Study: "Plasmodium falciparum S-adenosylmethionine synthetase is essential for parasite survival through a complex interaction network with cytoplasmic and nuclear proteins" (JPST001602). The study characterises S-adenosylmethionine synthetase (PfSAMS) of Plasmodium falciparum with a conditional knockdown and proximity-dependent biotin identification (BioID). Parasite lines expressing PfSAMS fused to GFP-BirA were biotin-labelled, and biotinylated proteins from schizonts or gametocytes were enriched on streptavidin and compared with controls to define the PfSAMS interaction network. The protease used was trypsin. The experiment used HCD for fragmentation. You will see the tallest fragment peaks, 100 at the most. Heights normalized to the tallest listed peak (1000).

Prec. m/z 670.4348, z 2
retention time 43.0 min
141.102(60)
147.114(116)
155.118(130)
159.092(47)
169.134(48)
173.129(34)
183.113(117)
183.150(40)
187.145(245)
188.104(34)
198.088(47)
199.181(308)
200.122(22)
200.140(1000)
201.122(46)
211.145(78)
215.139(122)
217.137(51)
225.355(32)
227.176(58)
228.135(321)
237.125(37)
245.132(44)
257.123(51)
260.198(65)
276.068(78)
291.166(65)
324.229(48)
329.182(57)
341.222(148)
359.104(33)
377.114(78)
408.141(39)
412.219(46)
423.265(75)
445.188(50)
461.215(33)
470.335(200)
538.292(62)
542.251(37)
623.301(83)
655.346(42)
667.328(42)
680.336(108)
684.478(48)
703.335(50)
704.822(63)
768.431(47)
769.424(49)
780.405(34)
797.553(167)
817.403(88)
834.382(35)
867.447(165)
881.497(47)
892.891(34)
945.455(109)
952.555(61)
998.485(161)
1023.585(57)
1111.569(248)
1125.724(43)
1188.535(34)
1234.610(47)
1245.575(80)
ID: TLNTILTIPLIK (almost certain)
PTMs: none; Elemental formula: C63H114N14O17; Theoretical neutral mass: 1338.8486 Da; Intensity explained: 17%; Measured neutral mass: 1338.855 Da; Order not fixed by the main ion series: T1-L2, T4-I5, L6-I8, P9-L10
What each peak is: y1 = 147.114 | a2 = 187.145 | b2 = 215.139 | y2 = 260.198 | b3 = 329.182 | b4-H2O = 412.219 | y4 = 470.335 | y7 = 797.553 | y10 = 1125.724
Probably co-isolated: IIC[+57.0215]DTYGGWGAHGGGAFSGK, 3+, precursor 670.98. Ions: b2 = 227.176 | y3 = 291.166 | y8 = 680.336 | y9 = 817.403 | y11 = 945.455 | y14 = 1245.575